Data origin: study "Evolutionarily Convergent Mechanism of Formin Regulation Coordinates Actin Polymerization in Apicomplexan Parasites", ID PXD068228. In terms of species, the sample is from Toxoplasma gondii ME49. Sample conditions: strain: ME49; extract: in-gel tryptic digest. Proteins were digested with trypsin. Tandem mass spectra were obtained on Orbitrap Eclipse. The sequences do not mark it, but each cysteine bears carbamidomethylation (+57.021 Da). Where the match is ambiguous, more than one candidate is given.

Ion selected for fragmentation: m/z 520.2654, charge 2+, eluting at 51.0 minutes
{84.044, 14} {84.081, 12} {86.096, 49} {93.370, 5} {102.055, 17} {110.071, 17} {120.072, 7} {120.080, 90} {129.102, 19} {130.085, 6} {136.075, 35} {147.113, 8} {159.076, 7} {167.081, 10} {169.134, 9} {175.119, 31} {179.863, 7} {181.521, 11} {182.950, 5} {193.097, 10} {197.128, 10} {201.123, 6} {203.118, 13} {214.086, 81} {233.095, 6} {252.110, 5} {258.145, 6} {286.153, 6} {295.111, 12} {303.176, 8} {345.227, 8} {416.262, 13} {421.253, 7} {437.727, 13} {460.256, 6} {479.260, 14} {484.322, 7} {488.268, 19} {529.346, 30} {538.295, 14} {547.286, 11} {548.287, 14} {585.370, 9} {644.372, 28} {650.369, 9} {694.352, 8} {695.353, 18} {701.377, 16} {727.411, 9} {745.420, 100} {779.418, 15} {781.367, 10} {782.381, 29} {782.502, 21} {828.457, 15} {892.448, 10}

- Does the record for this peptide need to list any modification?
  Yes, it is modified: oxidation on M2.

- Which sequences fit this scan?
  FM(ox)TDLLQR
Probability correct: 99%

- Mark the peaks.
  y1	175.12
y2	303.18
y3	416.26
y4	529.35
y5	644.37
y6	745.42
y7	892.45
b2	295.11
y2-NH3	286.15
y6-H2O	727.41
y7-CH4SO	828.46
y7-H2O++	437.73
parent-CH4SO++	488.27
Imm-Q-NH3	84.04
Imm-L/I	86.10
Imm-F	120.08

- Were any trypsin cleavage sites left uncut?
  Missed sites: 0.

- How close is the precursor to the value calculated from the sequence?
  Error -0.5 ppm vs. calculated m/z 520.2657.

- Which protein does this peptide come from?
  DEAD/DEAH box helicase domain-containing protein (TGME49_294350, A0A125YTI6), residues 2075 to 2082.

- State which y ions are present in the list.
  y1, y2, y3, y4, y5, y6 and y7.